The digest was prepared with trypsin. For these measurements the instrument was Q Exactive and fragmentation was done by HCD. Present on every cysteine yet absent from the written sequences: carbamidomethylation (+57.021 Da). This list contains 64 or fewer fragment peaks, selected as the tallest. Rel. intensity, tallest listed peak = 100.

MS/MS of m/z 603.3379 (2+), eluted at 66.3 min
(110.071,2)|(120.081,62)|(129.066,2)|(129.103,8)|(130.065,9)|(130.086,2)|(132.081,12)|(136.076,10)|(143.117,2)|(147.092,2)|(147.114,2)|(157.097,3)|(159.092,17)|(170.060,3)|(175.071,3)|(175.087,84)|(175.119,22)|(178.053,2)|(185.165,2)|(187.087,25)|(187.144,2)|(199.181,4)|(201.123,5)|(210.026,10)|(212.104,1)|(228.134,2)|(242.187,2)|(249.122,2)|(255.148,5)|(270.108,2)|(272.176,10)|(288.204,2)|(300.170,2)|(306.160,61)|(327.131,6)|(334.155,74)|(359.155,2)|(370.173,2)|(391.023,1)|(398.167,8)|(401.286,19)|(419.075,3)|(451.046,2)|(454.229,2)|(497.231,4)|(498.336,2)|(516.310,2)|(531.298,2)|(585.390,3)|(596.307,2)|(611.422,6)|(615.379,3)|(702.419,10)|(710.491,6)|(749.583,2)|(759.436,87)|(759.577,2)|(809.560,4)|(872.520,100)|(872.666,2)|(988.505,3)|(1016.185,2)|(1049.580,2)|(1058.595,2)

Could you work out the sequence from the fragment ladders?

Given a precursor m/z of 603.3379 and a charge of 2+, the neutral mass equals 1204.661 Da.

y series, C-terminal end first, starting from the mass of water plus a proton (19.018):
y1 175.119: +156.101 = R
y2 288.204: +113.085 = L/I
y3 401.286: +113.082 = L/I
y4 516.310: +115.024 = D
y5 615.379: +99.069 = V
y6 702.419: +87.040 = S
y7 759.436: +57.017 = G
y8 872.520: +113.084 = L/I
y9 1058.595: +186.075 = W
From the last y ion to the whole peptide (MH+): 147.07 = F

Peptide matched to the spectrum: FWIGSVDILR, computed mass 1204.660 Da. The ladders do not distinguish L from I.

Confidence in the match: 99%
Fragment matches:
y1 +R: 175.119
y2 +L: 288.204
y3 +I: 401.286
y4 +D: 516.310
y5 +V: 615.379
y6 +S: 702.419
y7 +G: 759.436
y8 +I: 872.520
y9 +W: 1058.595
b2 +FW: 334.155
a2: 306.160
int WI-28: 272.176
int WI: 300.170
int GSVD: 359.155
Imm-F: 120.081
Imm-W: 159.092